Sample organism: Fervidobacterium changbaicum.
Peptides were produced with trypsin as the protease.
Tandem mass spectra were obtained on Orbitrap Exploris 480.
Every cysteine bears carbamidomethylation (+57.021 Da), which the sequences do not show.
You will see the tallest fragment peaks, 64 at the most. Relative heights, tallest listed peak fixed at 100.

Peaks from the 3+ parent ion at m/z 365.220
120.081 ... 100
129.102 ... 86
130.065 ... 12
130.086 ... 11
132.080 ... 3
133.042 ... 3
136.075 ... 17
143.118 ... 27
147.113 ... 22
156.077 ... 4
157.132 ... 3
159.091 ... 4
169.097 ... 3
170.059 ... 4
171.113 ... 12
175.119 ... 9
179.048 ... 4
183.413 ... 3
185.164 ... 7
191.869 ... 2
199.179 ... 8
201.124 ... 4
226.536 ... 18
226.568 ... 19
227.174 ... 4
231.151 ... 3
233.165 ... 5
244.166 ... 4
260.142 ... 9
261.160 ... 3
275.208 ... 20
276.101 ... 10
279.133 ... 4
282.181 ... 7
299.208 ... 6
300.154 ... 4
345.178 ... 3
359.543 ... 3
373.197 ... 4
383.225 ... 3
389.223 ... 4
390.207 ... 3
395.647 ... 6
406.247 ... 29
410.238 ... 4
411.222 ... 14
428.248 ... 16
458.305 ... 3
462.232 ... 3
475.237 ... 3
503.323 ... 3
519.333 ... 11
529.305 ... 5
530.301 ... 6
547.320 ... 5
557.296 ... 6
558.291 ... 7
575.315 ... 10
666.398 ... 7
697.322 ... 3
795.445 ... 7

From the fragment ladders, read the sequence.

The precursor's neutral mass is 1092.638 Da, given m/z 365.220 and charge 3+.

In the y series, reading runs from the C-terminus and begins at water plus a proton (19.018):
y1 147.113: +128.095 = K
y2 275.208: +128.095 = K
y3 406.247: +131.039 = M
y4 519.333: +113.086 = L/I
y5 666.398: +147.065 = F
y6 795.445: +129.047 = E
From: last y ion; to: whole peptide (MH+); difference: 298.20 = a gap, left open

The b ladder begins at 1.007 (a proton) and is read from the N-terminus:
b ion 299.208: +298.201 = a gap, left open
b ion 428.248: +129.040 = E
b ion 575.315: +147.067 = F

Result: <298.201>EFLMKK, incomplete where a mass is shown. Mass does not tell L from I, so L stands for either.

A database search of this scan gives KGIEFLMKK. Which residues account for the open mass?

298.201 = KGI (calculated 298.200)
The peptide's calculated mass is 1092.637 Da.

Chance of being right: 99%
Peak labels: y1 +K = 147.113, y2 +K = 275.208, y3 +M = 406.247, y4 +L = 519.333, y5 +F = 666.398, y6 +E = 795.445, b3 +KGI = 299.208, b4 +E = 428.248, b5 +F = 575.315, y1-H2O = 129.102, y1-NH3 = 130.086, y3-NH3 = 389.223, b2-NH3 = 169.097, b3-NH3 = 282.181, b4-H2O = 410.238, b4-NH3 = 411.222, b5-NH3 = 558.291, a5 = 547.320, precursor-NH3+++ = 359.543, internal GI-CO = 143.118, internal GI = 171.113, internal FL-CO = 233.165, internal MK = 260.142, internal FL = 261.160, internal GIE = 300.154, imm(F) = 120.081